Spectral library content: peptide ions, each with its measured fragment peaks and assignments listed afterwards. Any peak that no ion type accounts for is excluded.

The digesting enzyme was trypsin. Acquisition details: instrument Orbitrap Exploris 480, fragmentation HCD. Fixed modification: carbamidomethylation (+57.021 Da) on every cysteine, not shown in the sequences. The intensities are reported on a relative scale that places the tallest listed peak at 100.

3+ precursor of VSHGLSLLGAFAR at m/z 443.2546
110.0713 6 imm. H
120.0807 13 imm. F
129.0658 4 int. GA
158.0927 3 y1-17
171.1131 3 int. GL
175.1191 13 y1
191.1181 4 int. AF-28
195.0878 2 int. HG
197.1161 2 y3^2+
219.1129 3 int. AF
225.0981 3 int. SH
229.1298 6 y2-17
246.1568 7 y2
276.1346 6 int. GAF
324.1667 4 b3
376.1985 6 y3-17
381.1884 5 b4
393.2245 20 y3
395.2030 6 int. SHGL
464.2617 11 y4
466.2779 3 a5
494.2711 9 b5
504.2552 4 y5-17
521.2828 100 y5
563.2928 20 b6-18
581.3042 13 b6
634.3668 15 y6
666.3915 4 a7
676.3776 17 b7-18
694.3873 13 b7
Est. probability: 99%

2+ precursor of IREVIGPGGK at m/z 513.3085
129.1021 100 y1-18
130.0862 28 y1-17
147.1127 36 y1
155.0813 6 int. GP
186.1237 14 y2-18
204.1344 31 y2
212.1032 8 int. GPG
253.1664 12 b2-17
261.1562 11 y3
358.2087 31 y4
399.2355 8 b3
402.7403 6 b8-18^2+
415.2297 43 y5
470.3090 9 a4
498.3027 19 b4
504.3032 13 prec-18^2+
528.3135 11 y6
583.3921 25 a5
611.3871 39 b5
640.4137 7 a6
668.4084 71 b6
756.4253 10 y8
794.4875 11 a8
822.4828 29 b8
851.5087 14 a9
879.5051 28 b9
Est. probability: 90%
Other possibilities: IRDIIGPGGK (5%)

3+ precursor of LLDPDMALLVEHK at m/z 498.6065
110.0713 24 imm. H
129.1023 10 y1-18
147.1127 13 y1
185.0921 30 int. DP-28
199.1806 100 a2
213.0872 56 int. DP
227.1757 23 b2
266.1624 19 y2-18
267.1095 11 int. EH
284.1722 46 y2
328.1143 57 int. DPD
342.2024 13 b3
344.1274 22 int. PDM
361.2190 11 y6-17^2+
395.2041 14 y3-18
413.2141 22 y3
415.1648 19 int. PDMA
459.1545 9 int. DPDM
512.2825 38 y4
528.2459 10 int. PDMAL
576.8078 30 y10^2+
625.3670 53 y5
685.3231 9 b6
738.4506 41 y6
756.3600 17 b7
809.4877 50 y7
940.5298 24 y8
1055.5535 25 y9
Est. probability: 99%

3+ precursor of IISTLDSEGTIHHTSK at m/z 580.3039
110.0712 6 imm. H
129.1022 7 y1-18
147.1126 6 y1
161.0919 11 int. ST-28
171.0766 5 int. ST-18
189.0871 20 int. ST
199.1805 100 a2
227.1756 25 b2
234.1452 9 y2
275.1255 6 int. HH
335.1926 11 y3
417.1975 9 int. STLD
454.2401 7 y4-18
472.2514 22 y4
548.7727 11 y10^2+
591.2983 5 y5-18
597.2867 5 y11-18^2+
606.2859 11 y11^2+
609.3103 21 y5
662.8281 11 y12^2+
713.3494 6 y13^2+
722.3947 9 y6
747.8620 8 y14-18^2+
756.8671 26 y14^2+
823.4419 5 y7
862.4541 6 y8-18
880.4631 26 y8
1009.5041 11 y9
1078.5229 5 y10-18
1096.5371 22 y10
1193.5551 7 y11-18
1211.5648 25 y11
1324.6490 7 y12
Est. probability: 99%

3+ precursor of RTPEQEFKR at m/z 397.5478
120.0808 38 imm. F
175.1191 59 y1
178.1086 15 b3^2+
199.1080 12 int. TP
225.6452 28 y3^2+
230.1612 10 a2
258.1566 91 b2
281.1619 12 y4-18^2+
303.2144 29 y2
345.1909 13 y5-18^2+
345.6819 19 y5-17^2+
391.8728 11 prec-17^3+
450.2826 72 y3
456.2567 27 a4
484.2513 100 b4
561.3156 13 y4-18
579.3251 59 y4
612.3103 28 b5
690.3566 28 y5-17
707.3850 23 y5
713.3572 10 a6
741.3504 13 b6
Est. probability: 99%

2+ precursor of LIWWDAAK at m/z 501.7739
129.1021 15 y1-18
130.0861 9 y1-17
147.1127 23 y1
159.0916 54 imm. W
199.1806 100 a2
200.1395 9 y2-18
201.1236 9 y2-17
218.1502 22 y2
227.1759 20 b2
289.1875 19 y3
373.1505 8 int. WDA
404.2141 32 y4
444.1884 9 int. WDAA
488.1927 16 int. WWD
559.2297 7 int. WWDA
590.2930 37 y5
776.3719 74 y6
Est. probability: 99%